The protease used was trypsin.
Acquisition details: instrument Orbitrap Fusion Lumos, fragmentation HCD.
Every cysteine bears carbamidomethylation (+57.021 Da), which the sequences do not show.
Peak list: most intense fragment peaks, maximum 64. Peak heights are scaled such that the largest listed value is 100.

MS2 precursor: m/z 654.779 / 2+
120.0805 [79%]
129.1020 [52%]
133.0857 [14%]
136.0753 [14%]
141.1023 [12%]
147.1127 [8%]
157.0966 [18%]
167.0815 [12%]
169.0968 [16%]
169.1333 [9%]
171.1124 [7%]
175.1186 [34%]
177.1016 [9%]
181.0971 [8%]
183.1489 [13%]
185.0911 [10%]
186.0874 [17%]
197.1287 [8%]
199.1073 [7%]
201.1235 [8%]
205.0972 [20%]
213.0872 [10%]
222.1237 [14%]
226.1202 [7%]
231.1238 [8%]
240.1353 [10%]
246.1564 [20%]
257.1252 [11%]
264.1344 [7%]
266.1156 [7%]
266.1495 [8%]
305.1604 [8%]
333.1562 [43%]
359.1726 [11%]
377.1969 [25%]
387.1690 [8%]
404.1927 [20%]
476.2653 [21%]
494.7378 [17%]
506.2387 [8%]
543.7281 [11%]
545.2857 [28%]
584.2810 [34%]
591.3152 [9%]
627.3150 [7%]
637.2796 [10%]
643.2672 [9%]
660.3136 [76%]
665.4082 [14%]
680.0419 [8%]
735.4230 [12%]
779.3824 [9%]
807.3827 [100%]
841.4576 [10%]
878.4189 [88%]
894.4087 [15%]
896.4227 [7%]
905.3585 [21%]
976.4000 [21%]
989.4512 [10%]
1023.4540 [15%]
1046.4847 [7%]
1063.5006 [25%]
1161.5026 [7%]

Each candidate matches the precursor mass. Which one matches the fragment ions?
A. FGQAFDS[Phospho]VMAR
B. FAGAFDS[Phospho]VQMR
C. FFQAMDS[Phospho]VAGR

A, FGQAFDS[Phospho]VMAR.

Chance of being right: 99%
Peak annotations:
- y1, 175.1186
- y2, 246.1564
- y3, 377.1969
- y4, 476.2653
- y5, 643.2672
- y7, 905.3585
- y8, 976.4000
- b2, 205.0972
- b3, 333.1562
- b4, 404.1927
- y5-H3PO4, 545.2857
- y6-H3PO4, 660.3136
- y7-H3PO4, 807.3827
- y8-H3PO4, 878.4189
- y9-H2O++, 543.7281
- y10-H3PO4, 1063.5006
- b4-NH3, 387.1690
- a2, 177.1016
- a3, 305.1604
- GQ internal, 186.0874
- GQA internal, 257.1252
- imm(F), 120.0805